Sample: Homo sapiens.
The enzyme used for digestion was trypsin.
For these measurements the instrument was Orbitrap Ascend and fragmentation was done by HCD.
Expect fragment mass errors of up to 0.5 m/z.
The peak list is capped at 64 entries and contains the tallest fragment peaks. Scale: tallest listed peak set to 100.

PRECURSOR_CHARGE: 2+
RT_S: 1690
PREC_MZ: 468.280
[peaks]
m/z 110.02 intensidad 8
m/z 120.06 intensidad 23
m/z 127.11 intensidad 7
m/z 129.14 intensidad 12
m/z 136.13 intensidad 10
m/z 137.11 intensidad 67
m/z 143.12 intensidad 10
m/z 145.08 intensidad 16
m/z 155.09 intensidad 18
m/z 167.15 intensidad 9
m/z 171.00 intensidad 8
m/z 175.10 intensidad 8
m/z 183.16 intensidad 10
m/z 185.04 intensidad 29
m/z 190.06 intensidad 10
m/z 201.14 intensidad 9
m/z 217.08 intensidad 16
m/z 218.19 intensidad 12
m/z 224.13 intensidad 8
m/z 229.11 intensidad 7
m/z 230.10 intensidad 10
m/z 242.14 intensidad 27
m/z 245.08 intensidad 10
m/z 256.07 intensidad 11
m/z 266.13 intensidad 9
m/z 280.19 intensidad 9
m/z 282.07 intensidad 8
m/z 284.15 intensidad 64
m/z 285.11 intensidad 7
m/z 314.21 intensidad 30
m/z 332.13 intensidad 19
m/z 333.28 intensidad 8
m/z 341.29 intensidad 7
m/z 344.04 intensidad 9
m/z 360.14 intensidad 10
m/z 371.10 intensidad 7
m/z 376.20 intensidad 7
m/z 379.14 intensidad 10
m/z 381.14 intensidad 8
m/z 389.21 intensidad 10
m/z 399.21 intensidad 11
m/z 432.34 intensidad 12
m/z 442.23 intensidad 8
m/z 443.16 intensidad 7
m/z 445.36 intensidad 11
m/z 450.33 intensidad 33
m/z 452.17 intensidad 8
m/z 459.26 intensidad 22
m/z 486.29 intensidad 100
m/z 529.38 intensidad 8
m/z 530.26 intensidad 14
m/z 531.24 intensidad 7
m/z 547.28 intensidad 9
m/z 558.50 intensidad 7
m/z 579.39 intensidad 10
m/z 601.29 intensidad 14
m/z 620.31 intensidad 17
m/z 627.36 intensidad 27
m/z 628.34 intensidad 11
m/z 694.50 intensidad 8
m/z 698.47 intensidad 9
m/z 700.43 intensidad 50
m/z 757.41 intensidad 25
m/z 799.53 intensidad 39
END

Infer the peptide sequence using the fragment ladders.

With a charge of 2+, the precursor at m/z 468.280 amounts to 934.545 Da as a neutral molecule.

y ions, from the C-terminus, starting at water plus a proton (19.018):
y 155.09: +136.07 = an unresolved gap
y 242.14: +87.05 = S
y 389.21: +147.07 = F
y 486.29: +97.08 = P
y 601.29: +115.00 = D
y 700.43: +99.14 = V
y 799.53: +99.10 = V
Last y ion to whole peptide (MH+): 136.02 = an unresolved gap

From the N-terminus, the b series, with one proton (1.007) as its origin:
b 450.33: +449.32 = an unresolved gap
b 547.28: +96.95 = P
b 694.50: +147.22 = F
Last b ion to MH+ minus water: 223.04 = an unresolved gap

So far the sequence reads <136.02>VVDPFS<136.07>, with masses in place of the unread parts.

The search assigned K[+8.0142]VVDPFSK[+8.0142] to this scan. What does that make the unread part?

- K[+8.0142]: calculated 136.109, observed 136.02
- K[+8.0142]: calculated 136.109, observed 136.07
Total: 934.546 Da calculated, 934.545 Da from the precursor.

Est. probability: 99%
Peak identities:
120.06  imm(F)
137.11  y1-H2O
155.09  y1
224.13  y2-H2O
242.14  y2
389.21  y3
432.34  b4-H2O
450.33  b4
459.26  precursor-H2O++
486.29  y4
529.38  b5-H2O
547.28  b5
601.29  y5
694.50  b6
700.43  y6
799.53  y7